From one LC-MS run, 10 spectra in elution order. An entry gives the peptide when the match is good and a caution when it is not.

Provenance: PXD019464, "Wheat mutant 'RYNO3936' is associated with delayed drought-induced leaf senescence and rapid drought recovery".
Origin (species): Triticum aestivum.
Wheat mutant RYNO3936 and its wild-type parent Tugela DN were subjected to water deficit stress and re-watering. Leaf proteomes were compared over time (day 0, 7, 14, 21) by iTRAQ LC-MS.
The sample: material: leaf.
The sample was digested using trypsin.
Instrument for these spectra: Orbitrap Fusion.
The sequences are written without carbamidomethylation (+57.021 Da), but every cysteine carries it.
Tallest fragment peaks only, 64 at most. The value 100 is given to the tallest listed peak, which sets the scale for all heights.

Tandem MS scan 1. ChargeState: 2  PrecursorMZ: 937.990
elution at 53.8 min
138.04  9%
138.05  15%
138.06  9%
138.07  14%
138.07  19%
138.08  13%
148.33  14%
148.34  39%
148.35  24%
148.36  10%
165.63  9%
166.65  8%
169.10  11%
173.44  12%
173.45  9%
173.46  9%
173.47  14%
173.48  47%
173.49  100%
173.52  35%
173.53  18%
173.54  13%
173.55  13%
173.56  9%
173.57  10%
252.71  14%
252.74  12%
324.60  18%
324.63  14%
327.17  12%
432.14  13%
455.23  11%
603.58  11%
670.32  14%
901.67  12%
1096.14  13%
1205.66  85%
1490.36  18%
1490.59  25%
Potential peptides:
1) APASQSQPATPPAPVASAAR [60%]
Neutral mass: 1873.965 Da
Fragment assignments:
| m/z | ion |
|---|---|
| 169.10 | b2 |
| 327.17 | b4 |
| 455.23 | b5 |
| 670.32 | b7 |
| 1205.66 | y13 |

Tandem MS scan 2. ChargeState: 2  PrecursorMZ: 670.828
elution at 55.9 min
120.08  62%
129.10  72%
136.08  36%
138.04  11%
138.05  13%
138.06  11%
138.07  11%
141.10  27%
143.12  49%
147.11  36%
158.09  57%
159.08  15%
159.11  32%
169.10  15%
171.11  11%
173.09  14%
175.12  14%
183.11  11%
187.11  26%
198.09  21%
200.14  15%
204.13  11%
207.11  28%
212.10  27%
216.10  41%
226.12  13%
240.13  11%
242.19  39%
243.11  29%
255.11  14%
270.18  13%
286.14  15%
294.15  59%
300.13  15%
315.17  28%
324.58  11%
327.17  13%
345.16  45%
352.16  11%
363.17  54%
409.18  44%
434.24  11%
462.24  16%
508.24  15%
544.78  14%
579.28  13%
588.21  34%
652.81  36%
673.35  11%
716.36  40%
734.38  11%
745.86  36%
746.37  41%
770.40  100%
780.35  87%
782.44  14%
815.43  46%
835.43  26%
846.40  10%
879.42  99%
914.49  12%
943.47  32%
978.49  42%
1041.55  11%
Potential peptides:
1) FSQVVSNAVDM(+15.99)K [99%]
Cleavages seen: 8 of 11
Neutral mass: 1339.641 Da
Fragment assignments:
| m/z | ion |
|---|---|
| 120.08 | F immonium |
| 129.10 | y1-H2O |
| 147.11 | y1 |
| 207.11 | a2 |
| 286.14 | internal AVD |
| 294.15 | y2 |
| 315.17 | internal SQV |
| 345.16 | b3-H2O |
| 363.17 | b3 |
| 409.18 | y3 |
| 434.24 | a4 |
| 462.24 | b4 |
| 508.24 | y4 |
| 544.78 | y10-H2O++ |
| 579.28 | y5 |
| 716.36 | y7-CH4SO |
| 780.35 | y7 |
| 815.43 | y8-CH4SO |
| 879.42 | y8 |
| 914.49 | y9-CH4SO |
| 978.49 | y9 |

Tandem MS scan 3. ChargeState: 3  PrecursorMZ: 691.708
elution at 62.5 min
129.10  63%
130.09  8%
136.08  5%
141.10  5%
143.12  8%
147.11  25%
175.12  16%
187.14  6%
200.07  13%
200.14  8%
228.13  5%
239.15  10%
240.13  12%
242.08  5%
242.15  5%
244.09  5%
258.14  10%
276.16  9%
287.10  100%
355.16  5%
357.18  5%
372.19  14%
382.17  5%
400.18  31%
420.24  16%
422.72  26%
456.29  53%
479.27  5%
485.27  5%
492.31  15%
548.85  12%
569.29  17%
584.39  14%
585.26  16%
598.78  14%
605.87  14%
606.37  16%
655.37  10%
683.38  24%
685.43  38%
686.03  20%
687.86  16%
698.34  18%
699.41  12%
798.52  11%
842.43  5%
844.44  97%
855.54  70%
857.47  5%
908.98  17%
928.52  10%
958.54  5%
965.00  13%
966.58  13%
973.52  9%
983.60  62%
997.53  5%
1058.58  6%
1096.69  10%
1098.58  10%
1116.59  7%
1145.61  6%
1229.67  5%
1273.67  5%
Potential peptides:
1) KQDITITGASTLPKDEVEK [99%]
Cleavages seen: 12 of 18
Neutral mass: 2072.102 Da
Fragment assignments:
| m/z | ion |
|---|---|
| 129.10 | y1-H2O |
| 130.09 | y1-NH3 |
| 147.11 | y1 |
| 239.15 | b2-H2O |
| 240.13 | b2-NH3 |
| 258.14 | y2-H2O |
| 276.16 | y2 |
| 355.16 | b3-NH3 |
| 357.18 | internal QDI |
| 372.19 | b3 |
| 420.24 | b8-H2O++ |
| 422.72 | y7++ |
| 479.27 | y8++ |
| 485.27 | b4 |
| 569.29 | b5-NH3 |
| 686.03 | precursor-NH3+++ |
| 687.86 | y13++ |
| 698.34 | internal PKDEVE |
| 699.41 | b6 |
| 844.44 | y7 |
| 857.47 | b8 |
| 908.98 | y17++ |
| 928.52 | b9 |
| 997.53 | b10-H2O |
| 1058.58 | y9 |
| 1098.58 | b11-H2O |
| 1116.59 | b11 |
| 1145.61 | y10 |
| 1229.67 | b12 |
| 1273.67 | y12 |

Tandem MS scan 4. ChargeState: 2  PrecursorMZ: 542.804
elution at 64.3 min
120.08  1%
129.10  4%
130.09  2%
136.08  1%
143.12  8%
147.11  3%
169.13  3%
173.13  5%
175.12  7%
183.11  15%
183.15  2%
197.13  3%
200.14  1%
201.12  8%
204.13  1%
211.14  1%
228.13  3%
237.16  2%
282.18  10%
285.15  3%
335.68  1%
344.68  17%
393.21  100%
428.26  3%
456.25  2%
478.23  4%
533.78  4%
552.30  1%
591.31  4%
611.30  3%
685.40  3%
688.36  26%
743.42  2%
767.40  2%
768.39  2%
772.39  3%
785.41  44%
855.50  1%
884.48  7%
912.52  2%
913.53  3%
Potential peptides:
1) VTVPPLTSDR [99%]
Cleavages seen: 6 of 9
Neutral mass: 1083.593 Da
Fragment assignments:
| m/z | ion |
|---|---|
| 169.13 | internal VP-CO |
| 173.13 | a2 |
| 175.12 | y1 |
| 183.11 | b2-H2O |
| 183.15 | internal PL-CO |
| 197.13 | internal VP |
| 201.12 | b2 |
| 211.14 | internal PL |
| 282.18 | b3-H2O |
| 335.68 | y6-H2O++ |
| 344.68 | y6++ |
| 393.21 | y7++ |
| 478.23 | y4 |
| 591.31 | y5 |
| 611.30 | internal PPLTSD |
| 688.36 | y6 |
| 767.40 | y7-H2O |
| 768.39 | y7-NH3 |
| 785.41 | y7 |
| 884.48 | y8 |

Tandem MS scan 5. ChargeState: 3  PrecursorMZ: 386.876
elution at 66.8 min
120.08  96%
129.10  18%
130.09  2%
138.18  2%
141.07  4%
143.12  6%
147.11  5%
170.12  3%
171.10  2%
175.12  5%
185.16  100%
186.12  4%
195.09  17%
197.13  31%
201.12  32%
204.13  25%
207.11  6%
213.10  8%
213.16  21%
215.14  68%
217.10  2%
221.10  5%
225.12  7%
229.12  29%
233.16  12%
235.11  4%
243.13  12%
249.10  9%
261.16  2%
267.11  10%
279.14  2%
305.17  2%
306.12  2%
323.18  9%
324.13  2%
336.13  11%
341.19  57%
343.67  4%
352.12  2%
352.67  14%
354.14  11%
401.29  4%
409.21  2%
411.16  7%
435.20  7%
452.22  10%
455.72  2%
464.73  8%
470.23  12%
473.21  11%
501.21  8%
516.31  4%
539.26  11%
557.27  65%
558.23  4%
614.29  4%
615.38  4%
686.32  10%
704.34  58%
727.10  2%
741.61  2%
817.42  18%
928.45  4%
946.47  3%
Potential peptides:
1) LVELFSEHGK [99%]
Cleavages seen: 8 of 9
Neutral mass: 1157.606 Da
Fragment assignments:
| m/z | ion |
|---|---|
| 120.08 | F immonium |
| 129.10 | y1-H2O |
| 130.09 | y1-NH3 |
| 147.11 | y1 |
| 171.10 | y3++ |
| 185.16 | a2 |
| 186.12 | y2-H2O |
| 195.09 | internal HG |
| 201.12 | internal VE-CO |
| 204.13 | y2 |
| 207.11 | internal FS-CO |
| 213.16 | b2 |
| 215.14 | internal EL-CO |
| 217.10 | internal FS-H2O |
| 225.12 | internal EL-H2O |
| 229.12 | internal VE |
| 233.16 | internal LF-CO |
| 235.11 | internal FS |
| 243.13 | internal EL |
| 249.10 | internal EH-H2O |
| 261.16 | internal LF |
| 267.11 | internal EH |
| 279.14 | y5++ |
| 306.12 | internal EHG-H2O |
| 323.18 | y3-H2O |
| 324.13 | internal EHG |
| 336.13 | internal SEH-H2O |
| 341.19 | y3 |
| 343.67 | y6-H2O++ |
| 352.67 | y6++ |
| 354.14 | internal SEH |
| 409.21 | y7++ |
| 411.16 | internal SEHG |
| 452.22 | y4-H2O |
| 464.73 | y8-H2O++ |
| 470.23 | y4 |
| 501.21 | internal FSEH |
| 539.26 | y5-H2O |
| 557.27 | y5 |
| 686.32 | y6-H2O |
| 704.34 | y6 |
| 817.42 | y7 |
| 928.45 | y8-H2O |
| 946.47 | y8 |

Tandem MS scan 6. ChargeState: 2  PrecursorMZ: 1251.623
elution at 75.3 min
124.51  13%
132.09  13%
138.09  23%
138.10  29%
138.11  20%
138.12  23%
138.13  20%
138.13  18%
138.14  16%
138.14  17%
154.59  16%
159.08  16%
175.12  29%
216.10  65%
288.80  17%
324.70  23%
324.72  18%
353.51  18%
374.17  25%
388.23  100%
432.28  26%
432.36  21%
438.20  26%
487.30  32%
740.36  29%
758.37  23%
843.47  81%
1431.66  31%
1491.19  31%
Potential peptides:
1) GTSQVEGVVTLTQEDDGPTTVNVR [90%]
Cleavages seen: 8 of 23
Neutral mass: 2501.231 Da
Fragment assignments:
| m/z | ion |
|---|---|
| 159.08 | b2 |
| 175.12 | y1 |
| 216.10 | internal SQ |
| 374.17 | b4 |
| 388.23 | y3 |
| 487.30 | y4 |
| 740.36 | b8-H2O |
| 758.37 | b8 |
| 843.47 | y8 |
| 1431.66 | y13 |

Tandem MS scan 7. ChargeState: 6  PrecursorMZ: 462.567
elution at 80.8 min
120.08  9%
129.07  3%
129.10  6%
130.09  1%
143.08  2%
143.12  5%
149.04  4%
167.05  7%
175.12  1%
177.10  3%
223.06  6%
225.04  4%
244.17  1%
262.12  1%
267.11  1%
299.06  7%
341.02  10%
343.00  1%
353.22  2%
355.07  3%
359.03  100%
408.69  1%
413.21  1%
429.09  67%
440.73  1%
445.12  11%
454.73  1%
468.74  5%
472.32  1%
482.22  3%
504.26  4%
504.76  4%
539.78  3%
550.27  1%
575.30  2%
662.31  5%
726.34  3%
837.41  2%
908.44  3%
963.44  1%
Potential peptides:
1) HKIEEEVAAAAAVGAGGFVFHEHHEK [90%]
Cleavages seen: 10 of 25
Neutral mass: 2769.358 Da
Fragment assignments:
| m/z | ion |
|---|---|
| 120.08 | F immonium |
| 129.10 | y1-H2O |
| 130.09 | y1-NH3 |
| 408.69 | y6++ |
| 413.21 | y3 |
| 468.74 | b8++ |
| 482.22 | y7++ |
| 504.26 | b9++ |
| 504.76 | b9++ M+1 |
| 539.78 | b10++ |
| 550.27 | y4 |
| 575.30 | b11++ |
| 662.31 | y11++ |
| 726.34 | y13++ |
| 963.44 | y7 |

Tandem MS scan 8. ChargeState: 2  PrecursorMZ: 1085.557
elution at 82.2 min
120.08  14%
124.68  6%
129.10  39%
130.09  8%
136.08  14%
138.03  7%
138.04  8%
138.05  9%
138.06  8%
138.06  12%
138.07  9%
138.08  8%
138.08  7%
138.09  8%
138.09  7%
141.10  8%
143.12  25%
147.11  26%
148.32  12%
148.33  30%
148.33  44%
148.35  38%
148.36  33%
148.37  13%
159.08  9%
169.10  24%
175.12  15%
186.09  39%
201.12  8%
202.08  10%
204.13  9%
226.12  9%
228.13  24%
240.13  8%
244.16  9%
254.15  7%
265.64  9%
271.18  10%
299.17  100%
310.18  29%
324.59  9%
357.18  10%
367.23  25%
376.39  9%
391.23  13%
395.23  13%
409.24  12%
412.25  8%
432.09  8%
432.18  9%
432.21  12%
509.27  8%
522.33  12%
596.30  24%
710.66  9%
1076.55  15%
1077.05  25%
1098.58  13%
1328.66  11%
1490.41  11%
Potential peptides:
1) QGIINSSAAETGYLQDLVYK [90%]
Cleavages seen: 9 of 19
Neutral mass: 2169.099 Da
Fragment assignments:
| m/z | ion |
|---|---|
| 129.10 | y1-H2O |
| 130.09 | y1-NH3 |
| 136.08 | Y immonium |
| 147.11 | y1 |
| 186.09 | b2 |
| 271.18 | a3 |
| 299.17 | b3 |
| 310.18 | y2 |
| 357.18 | internal LQD |
| 391.23 | y3-H2O |
| 395.23 | b4-NH3 |
| 409.24 | y3 |
| 412.25 | b4 |
| 509.27 | b5-NH3 |
| 522.33 | y4 |
| 596.30 | b6-NH3 |
| 1076.55 | precursor-H2O++ |
| 1077.05 | precursor-H2O++ M+1 |
| 1098.58 | y9 |
| 1328.66 | y11 |

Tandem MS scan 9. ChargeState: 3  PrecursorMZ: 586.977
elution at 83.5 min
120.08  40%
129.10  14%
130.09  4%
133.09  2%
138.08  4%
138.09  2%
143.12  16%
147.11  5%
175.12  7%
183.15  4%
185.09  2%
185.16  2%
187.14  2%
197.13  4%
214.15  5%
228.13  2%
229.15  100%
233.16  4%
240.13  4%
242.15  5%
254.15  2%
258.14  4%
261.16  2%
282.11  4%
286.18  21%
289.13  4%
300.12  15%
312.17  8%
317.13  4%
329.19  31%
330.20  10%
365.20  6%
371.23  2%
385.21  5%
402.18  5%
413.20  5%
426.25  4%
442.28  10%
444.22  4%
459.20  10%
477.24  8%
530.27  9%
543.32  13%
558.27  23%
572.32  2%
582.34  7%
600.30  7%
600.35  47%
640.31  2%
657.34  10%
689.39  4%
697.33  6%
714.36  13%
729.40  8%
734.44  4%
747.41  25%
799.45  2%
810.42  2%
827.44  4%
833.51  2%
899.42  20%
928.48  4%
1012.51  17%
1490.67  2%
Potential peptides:
1) KEWGVPSDLFGTLPGR [99%]
Cleavages seen: 8 of 15
Neutral mass: 1757.909 Da
Fragment assignments:
| m/z | ion |
|---|---|
| 120.08 | F immonium |
| 175.12 | y1 |
| 185.09 | internal PS |
| 197.13 | internal VP |
| 233.16 | internal LF-CO |
| 240.13 | b2-H2O |
| 254.15 | internal GVP |
| 258.14 | b2 |
| 261.16 | internal LF |
| 282.11 | internal PSD-H2O |
| 300.12 | internal PSD |
| 312.17 | y3-NH3 |
| 329.19 | y3 |
| 365.20 | y7-H2O++ |
| 413.20 | internal PSDL |
| 442.28 | y4 |
| 444.22 | b3 |
| 543.32 | y5 |
| 582.34 | y6-H2O |
| 729.40 | y7-H2O |
| 747.41 | y7 |
| 899.42 | b8 |
| 1012.51 | b9 |

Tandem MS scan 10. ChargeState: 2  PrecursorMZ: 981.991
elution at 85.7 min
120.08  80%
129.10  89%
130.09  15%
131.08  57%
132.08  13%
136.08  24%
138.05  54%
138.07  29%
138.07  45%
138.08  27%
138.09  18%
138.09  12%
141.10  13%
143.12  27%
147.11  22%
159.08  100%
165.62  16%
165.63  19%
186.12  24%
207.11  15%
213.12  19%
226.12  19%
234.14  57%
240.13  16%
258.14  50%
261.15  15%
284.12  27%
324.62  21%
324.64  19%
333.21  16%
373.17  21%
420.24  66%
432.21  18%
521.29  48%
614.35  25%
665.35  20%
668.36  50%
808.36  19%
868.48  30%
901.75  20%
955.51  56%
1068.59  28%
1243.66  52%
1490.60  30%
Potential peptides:
1) SAVDSFNSSLSSLFTSVSK [99%]
Cleavages seen: 12 of 18
Neutral mass: 1961.967 Da
Fragment assignments:
| m/z | ion |
|---|---|
| 120.08 | F immonium |
| 129.10 | y1-H2O |
| 130.09 | y1-NH3 |
| 131.08 | a2 |
| 147.11 | y1 |
| 159.08 | b2 |
| 234.14 | y2 |
| 240.13 | b3-H2O |
| 258.14 | b3 |
| 333.21 | y3 |
| 373.17 | b4 |
| 420.24 | y4 |
| 521.29 | y5 |
| 668.36 | y6 |
| 868.48 | y8 |
| 955.51 | y9 |
| 1068.59 | y10 |